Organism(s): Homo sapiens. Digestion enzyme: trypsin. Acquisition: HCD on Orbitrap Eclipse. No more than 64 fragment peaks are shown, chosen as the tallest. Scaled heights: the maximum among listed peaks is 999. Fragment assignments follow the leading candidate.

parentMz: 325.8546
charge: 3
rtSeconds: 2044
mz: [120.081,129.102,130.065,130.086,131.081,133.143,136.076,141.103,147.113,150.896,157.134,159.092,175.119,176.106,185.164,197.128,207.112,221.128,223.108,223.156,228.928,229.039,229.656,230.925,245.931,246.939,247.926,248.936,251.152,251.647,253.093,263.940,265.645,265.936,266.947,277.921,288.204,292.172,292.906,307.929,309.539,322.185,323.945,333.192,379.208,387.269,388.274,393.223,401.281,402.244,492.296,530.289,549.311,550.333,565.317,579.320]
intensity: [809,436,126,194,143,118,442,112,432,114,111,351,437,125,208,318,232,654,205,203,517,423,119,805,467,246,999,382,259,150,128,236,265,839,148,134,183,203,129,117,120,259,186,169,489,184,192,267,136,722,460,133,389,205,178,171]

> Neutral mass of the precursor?
974.542 Da, found by subtracting 1.00728 from the m/z and multiplying the difference by 3.

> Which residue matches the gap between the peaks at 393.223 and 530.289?
That is a gap of 137.066, so it matches histidine (H) (residue mass 137.059).

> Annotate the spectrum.
129.102  y1-H2O
130.086  y1-NH3
147.113  y1
159.092  immonium W
223.156  a2
251.152  b2
265.645  b5²⁺
292.172  y4²⁺
322.185  b3
333.192  y2
393.223  b4
530.289  b5

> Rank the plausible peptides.
  HLAAHLWK - firm, 99%

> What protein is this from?
FERM, ARHGEF and pleckstrin domain-containing protein 1 (FARP1, Q9Y4F1), residues 636 to 643.

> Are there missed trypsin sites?
None present.

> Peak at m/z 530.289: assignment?
At m/z 530.289: b5, corresponding to the first 5 residues (HLAAH), charge 1+.

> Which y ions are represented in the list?
y1, y2 and y4.